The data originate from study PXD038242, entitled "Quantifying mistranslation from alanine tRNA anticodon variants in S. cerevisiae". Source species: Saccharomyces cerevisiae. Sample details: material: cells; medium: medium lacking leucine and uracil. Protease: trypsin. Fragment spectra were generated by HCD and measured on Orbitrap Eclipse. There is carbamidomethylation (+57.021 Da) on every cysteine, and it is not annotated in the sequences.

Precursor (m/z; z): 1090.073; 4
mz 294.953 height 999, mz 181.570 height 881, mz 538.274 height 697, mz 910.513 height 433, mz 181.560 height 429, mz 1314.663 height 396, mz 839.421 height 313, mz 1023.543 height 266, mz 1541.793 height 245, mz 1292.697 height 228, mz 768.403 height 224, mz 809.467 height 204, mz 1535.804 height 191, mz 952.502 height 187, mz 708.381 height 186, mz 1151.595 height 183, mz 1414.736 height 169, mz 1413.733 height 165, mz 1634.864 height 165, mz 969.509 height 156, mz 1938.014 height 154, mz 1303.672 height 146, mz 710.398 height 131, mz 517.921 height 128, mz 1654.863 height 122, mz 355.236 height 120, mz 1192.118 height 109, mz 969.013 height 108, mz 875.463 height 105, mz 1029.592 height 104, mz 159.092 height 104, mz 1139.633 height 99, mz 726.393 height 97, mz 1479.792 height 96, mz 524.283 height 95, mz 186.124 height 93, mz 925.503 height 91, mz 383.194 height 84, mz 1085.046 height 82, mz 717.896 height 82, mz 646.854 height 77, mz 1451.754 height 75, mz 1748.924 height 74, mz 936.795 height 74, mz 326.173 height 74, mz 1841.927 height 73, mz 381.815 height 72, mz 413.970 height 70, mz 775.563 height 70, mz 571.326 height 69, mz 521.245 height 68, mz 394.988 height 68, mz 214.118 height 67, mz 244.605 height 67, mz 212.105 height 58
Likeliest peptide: ALK[+42.0106]AFHVTPDK[+42.0106]WGVNVQTLSGSPANLQVYQAIMK[+42.0106]PHER, strong, 90%
Theoretical neutral mass: 4356.2477 Da | Backbone bonds with an ion: 19 of 37 | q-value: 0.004 | From protein: Serine hydroxymethyltransferase, cytosolic (SHM2, P37291) | Position in protein: 91-128 | Organism: Saccharomyces cerevisiae | Order not fixed by the main ion series: A1-K3, A4-H6, P9-K11, W12-G13, V16-S22, P23-N25, P35-R38
Fragment annotation:
159.092 → imm. W
186.124 → internal VN-28
212.105 → y3-18^2
214.118 → internal VN
355.236 → b3
383.194 → internal PDK[+42.0106]
521.245 → y4-17
524.283 → internal PANLQ
538.274 → y4
646.854 → b11^2
708.381 → y5
710.398 → b6
768.403 → b13^2
809.467 → b7
839.421 → y6
910.513 → b8
952.502 → y7
969.013 → y16^2
969.509 → y16^2+i
1023.543 → y8
1151.595 → y9
1292.697 → b11
1314.663 → y10
1413.733 → y11
1414.736 → y11+i
1535.804 → b13
1541.793 → y12
1634.864 → b14
1654.863 → y13
1748.924 → b15